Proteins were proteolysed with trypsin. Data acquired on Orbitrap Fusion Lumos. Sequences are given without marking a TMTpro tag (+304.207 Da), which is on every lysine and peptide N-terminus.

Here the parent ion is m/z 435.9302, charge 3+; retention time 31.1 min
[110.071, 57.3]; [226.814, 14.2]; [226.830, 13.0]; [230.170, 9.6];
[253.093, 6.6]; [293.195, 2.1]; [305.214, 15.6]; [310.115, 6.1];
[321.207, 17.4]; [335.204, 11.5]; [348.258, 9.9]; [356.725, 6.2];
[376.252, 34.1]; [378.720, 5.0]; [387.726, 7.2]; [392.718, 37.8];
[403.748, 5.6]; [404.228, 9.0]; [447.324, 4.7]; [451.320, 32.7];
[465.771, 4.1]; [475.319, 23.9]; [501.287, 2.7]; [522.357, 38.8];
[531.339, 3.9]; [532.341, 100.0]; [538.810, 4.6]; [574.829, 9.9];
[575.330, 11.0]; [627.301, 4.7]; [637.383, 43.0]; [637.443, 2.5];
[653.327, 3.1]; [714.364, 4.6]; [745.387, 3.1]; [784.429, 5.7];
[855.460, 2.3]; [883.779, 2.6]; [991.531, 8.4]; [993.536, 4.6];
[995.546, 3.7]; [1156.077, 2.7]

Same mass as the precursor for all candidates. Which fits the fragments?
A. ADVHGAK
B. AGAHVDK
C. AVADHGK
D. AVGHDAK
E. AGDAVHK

AVGHDAK, choice D. b and y ions with a match: 7 for A, 4 for B, 5 for C, 12 for D and 4 for E.

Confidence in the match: firm
Interpreted peaks:
ion	m/z
y1 +K	451.320
y2 +A	522.357
y3 +D	637.383
y4(2+) +H	387.726
y6(2+) +VG	465.771
b1 +A	376.252
b2 +V	475.319
b3 +G	532.341
b4(2+) +H	335.204
b5 +D	784.429
b5(2+)	392.718
b6 +A	855.460
y4-H2O(2+)	378.720
a1	348.258
a2	447.324
int. HD	253.093
int. GHD	310.115
immonium H	110.071
whole tag	305.214